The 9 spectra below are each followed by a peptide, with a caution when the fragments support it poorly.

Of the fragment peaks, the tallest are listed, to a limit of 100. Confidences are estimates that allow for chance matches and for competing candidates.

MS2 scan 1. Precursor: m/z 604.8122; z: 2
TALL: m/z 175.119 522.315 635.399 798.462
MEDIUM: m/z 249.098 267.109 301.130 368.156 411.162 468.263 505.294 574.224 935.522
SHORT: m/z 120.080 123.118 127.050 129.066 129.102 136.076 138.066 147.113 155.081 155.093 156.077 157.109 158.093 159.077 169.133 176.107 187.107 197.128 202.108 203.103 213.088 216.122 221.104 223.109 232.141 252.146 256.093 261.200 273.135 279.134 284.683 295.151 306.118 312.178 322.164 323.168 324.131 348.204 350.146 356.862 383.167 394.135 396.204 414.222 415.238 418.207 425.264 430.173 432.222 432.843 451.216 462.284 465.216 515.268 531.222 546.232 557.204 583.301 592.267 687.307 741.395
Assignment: [+43.0058]-TEHYLPIHR
Chance of being right: 90%
Calculated mass: 1207.6098 Da
Precursor mass error: +0.0 ppm
Precursor neutral mass: 1207.610 Da
Assignments: y1 +R = 175.119, y2 +H = 312.178, y3 +I = 425.264, y4 +P = 522.315, y5 +L = 635.399, y6 +Y = 798.462, y7 +H = 935.522, y7++ = 468.263, b3 +[+43.0058]-TEH = 411.162, b4 +Y = 574.224, b5 +L = 687.307, y1-H2O = 157.109, y1-NH3 = 158.093, y2-NH3 = 295.151, b2-H2O = 256.093, a3 = 383.167, a4 = 546.232, internal-EH-H2O = 249.098, internal-EH = 267.109, internal-HY-CO = 273.135, internal-HY = 301.130, internal-PIH = 348.204, internal-EHY = 430.173, imm(Y) = 136.076

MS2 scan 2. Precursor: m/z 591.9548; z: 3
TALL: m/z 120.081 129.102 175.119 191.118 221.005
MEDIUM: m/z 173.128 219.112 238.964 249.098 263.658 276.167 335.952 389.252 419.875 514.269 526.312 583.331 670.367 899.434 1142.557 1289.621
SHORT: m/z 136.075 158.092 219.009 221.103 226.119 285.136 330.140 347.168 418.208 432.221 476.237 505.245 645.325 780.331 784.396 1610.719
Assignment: AFQHFDKDNSGHITR via the M+1 peak
Chance of being right: 99%
Calculated mass: 1771.8390 Da
Precursor neutral mass: 1772.843 Da (M+1 peak)
Assignments: y1 +R = 175.119, y2 +T = 276.167, y3 +I = 389.252, y4 +H = 526.312, y4++ = 263.658, y5 +G = 583.331, y6 +S = 670.367, y7 +N = 784.396, y8 +D = 899.434, y9++ +K = 514.269, y10 +D = 1142.557, y11 +F = 1289.621, y11++ = 645.325, b2 +AF = 219.112, b3 +Q = 347.168, y1-NH3 = 158.092, b3-NH3 = 330.140, a2 = 191.118, internal-HF = 285.136, imm(F) = 120.081

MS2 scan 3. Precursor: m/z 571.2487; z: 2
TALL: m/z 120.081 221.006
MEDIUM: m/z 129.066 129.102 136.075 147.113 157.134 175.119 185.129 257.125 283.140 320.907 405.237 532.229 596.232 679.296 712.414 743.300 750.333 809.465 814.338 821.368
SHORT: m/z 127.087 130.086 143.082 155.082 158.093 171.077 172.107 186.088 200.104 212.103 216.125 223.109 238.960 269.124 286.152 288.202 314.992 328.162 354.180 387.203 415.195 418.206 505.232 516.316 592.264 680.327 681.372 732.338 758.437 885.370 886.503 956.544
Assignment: AGQAAFGNM[+15.9949]CR
Chance of being right: 99%
Calculated mass: 1140.4804 Da
Precursor mass error: +2.1 ppm
Precursor neutral mass: 1140.483 Da
Assignments: y1 +R = 175.119, y5 = 596.232, y6 +F = 743.300, y7 +A = 814.338, y8 +A = 885.370, b2 +AG = 129.066, b3 +Q = 257.125, b4 +A = 328.162, y1-NH3 = 158.093, y5-CH4SO = 532.229, y6-CH4SO = 679.296, y7-CH4SO = 750.333, y8-CH4SO = 821.368, imm(F) = 120.081

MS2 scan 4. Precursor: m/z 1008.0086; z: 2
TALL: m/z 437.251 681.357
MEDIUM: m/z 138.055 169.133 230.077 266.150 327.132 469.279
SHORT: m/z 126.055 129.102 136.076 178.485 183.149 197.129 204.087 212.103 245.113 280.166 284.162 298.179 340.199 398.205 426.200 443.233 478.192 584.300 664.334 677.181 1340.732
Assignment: DNPVSYPISYVVPPNKPE
Chance of being right: 90%
Calculated mass: 2014.0048 Da
Precursor mass error: -1.0 ppm
Precursor neutral mass: 2014.003 Da
Assignments: y2 +PE = 245.113, y5 +PNK = 584.300, y6 +P = 681.357, b2 +DN = 230.077, b3 +P = 327.132, b4 +V = 426.200, y6-NH3 = 664.334, a4 = 398.205, internal-PVS-H2O = 266.150, internal-PVS = 284.162, internal-PNK = 340.199, internal-PPNK = 437.251, imm(Y) = 136.076

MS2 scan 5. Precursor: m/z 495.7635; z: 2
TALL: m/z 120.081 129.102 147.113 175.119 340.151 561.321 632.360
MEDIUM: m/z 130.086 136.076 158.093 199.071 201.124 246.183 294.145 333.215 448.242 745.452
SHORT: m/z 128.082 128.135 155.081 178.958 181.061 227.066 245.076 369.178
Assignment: EDLALDSVK via the M+1 peak
Chance of being right: 99%
Calculated mass: 988.5077 Da
Precursor neutral mass: 989.512 Da (M+1 peak)
Assignments: y1 +K = 147.113, y2 +V = 246.183, y3 +S = 333.215, y4 +D = 448.242, y5 +L = 561.321, y6 +A = 632.360, y7 +L = 745.452, b2 +ED = 245.076, y1-H2O = 129.102, y1-NH3 = 130.086, b2-H2O = 227.066, b3-H2O = 340.151

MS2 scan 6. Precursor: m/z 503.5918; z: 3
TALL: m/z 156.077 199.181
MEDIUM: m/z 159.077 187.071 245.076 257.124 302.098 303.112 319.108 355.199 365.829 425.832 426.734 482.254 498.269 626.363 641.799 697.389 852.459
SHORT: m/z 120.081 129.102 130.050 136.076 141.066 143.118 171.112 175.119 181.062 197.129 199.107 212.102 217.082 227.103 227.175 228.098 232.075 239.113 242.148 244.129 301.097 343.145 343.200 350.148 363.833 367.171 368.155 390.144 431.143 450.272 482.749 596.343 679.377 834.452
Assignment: LLGEDEPEKLQTH
Chance of being right: 99%
Calculated mass: 1507.7518 Da
Precursor mass error: +1.1 ppm
Precursor neutral mass: 1507.754 Da
Assignments: y1 +H = 156.077, y2 +T = 257.124, y4 +LQ = 498.269, y5 +K = 626.363, y7 +PE = 852.459, y7++ = 426.734, y11++ = 641.799, b2 +LL = 227.175, y2-H2O = 239.113, y3-H2O = 367.171, y3-NH3 = 368.155, y7-H2O = 834.452, y8-H2O++ = 482.254, y8-NH3++ = 482.749, a2 = 199.181, internal-LG-CO = 143.118, internal-GE-CO = 159.077, internal-LG = 171.112, internal-GE = 187.071, internal-EP-CO = 199.107, internal-ED-CO = 217.082, internal-EP = 227.103, internal-ED = 245.076, internal-GED = 302.098, internal-LQT = 343.200, internal-PEK = 355.199, internal-GEDE = 431.143, internal-PEKLQ = 596.343, internal-PEKLQT = 697.389

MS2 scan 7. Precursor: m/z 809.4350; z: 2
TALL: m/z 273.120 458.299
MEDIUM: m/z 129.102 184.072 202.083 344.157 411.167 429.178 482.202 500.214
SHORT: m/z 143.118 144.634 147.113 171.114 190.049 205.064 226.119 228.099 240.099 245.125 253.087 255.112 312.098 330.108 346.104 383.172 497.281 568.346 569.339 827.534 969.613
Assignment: [+43.0058]-SAAASSMAALKQPTIK
Chance of being right: 40%
Not ruled out: anything else (60%)
Precursor neutral mass: 1616.855 Da
Assignments: y1 +K = 147.113, y4 +PTI = 458.299, y7 +LKQ = 827.534, y9 +AA = 969.613, b2 +[+43.0058]-SA = 202.083, b3 +A = 273.120, b4 +A = 344.157, y1-H2O = 129.102, y5-H2O = 568.346, b2-H2O = 184.072, b3-H2O = 255.112, b6-H2O = 500.214, a3 = 245.125, internal-QP = 226.119

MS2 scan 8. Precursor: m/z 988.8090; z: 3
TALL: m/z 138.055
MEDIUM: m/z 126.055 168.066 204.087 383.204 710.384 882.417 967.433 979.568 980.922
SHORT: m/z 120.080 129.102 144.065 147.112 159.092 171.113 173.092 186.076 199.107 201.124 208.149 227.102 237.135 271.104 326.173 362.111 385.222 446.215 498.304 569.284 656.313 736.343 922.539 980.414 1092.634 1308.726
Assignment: IDRIPDIVGLSEASSANDNDPESWHVQ
Chance of being right: 90%
Calculated mass: 2963.3897 Da
Precursor mass error: +5.2 ppm
Precursor neutral mass: 2963.405 Da
Assignments: y3 +HVQ = 383.204, y4 +W = 569.284, y5 +S = 656.313, y7 +PE = 882.417, b3 +IDR = 385.222, b4 +I = 498.304, b6 +PD = 710.384, b8 +IV = 922.539, b9 +G = 979.568, b10 +L = 1092.634, b12 +SE = 1308.726, y8-NH3 = 980.414, a2 = 201.124, internal-IPD = 326.173, internal-PESWHV = 736.343, imm(W) = 159.092

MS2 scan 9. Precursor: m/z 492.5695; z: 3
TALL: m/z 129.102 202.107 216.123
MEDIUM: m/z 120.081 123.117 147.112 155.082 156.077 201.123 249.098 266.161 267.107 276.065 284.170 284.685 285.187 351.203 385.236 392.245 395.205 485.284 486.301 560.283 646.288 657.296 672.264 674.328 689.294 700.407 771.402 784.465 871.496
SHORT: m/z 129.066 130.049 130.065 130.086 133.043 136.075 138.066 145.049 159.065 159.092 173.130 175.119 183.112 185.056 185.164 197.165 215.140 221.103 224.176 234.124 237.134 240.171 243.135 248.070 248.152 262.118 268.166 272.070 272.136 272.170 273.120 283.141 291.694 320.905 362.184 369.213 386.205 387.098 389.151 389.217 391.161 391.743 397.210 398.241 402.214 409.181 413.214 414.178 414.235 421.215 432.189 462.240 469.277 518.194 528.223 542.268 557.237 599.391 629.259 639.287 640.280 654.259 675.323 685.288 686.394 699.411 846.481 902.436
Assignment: [+43.0058]-KIEC[+57.0215]DINFEHK
Chance of being right: 75%
Not ruled out: anything else (25%)
Precursor neutral mass: 1474.687 Da
Assignments: y1 +K = 147.112, y2 +H = 284.170, y3 +E = 413.214, y4 +F = 560.283, y5 +N = 674.328, y7 +DI = 902.436, b2 +[+43.0058]-KI = 285.187, b3 +E = 414.235, b5 +C[+57.0215]D = 689.294, y1-H2O = 129.102, y1-NH3 = 130.086, y2-H2O = 266.161, y3-H2O = 395.205, y4-H2O = 542.268, y4-NH3++ = 272.136, y5-NH3 = 657.296, b2-NH3 = 268.166, b3-NH3 = 397.210, b4-NH3 = 557.237, b5-NH3 = 672.264, internal-C[+57.0215]DI = 389.151, internal-NFE = 391.161, internal-FEH = 414.178, internal-IEC[+57.0215]D = 518.194, internal-NFEH = 528.223, imm(F) = 120.081, imm(C(cam)) = 133.043

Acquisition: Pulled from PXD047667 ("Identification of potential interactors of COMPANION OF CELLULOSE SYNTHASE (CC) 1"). Origin (species): Arabidopsis thaliana. 10-day liquid-grown seedlings; microsomal fraction, GFP-Trap agarose immunoprecipitation, on-bead trypsin digestion, C18 desalting; LC-MS/MS on Q Exactive HF. Recorded for this sample: material: seedlings; time: 10 days growth; medium: liquid half-strength Murashige and Skoog with 1% sucrose; extract: microsomal fraction, anti-GFP immunoprecipitation. The digesting enzyme was trypsin. The fragmentation method was HCD, and the measurements were made on Q Exactive HF.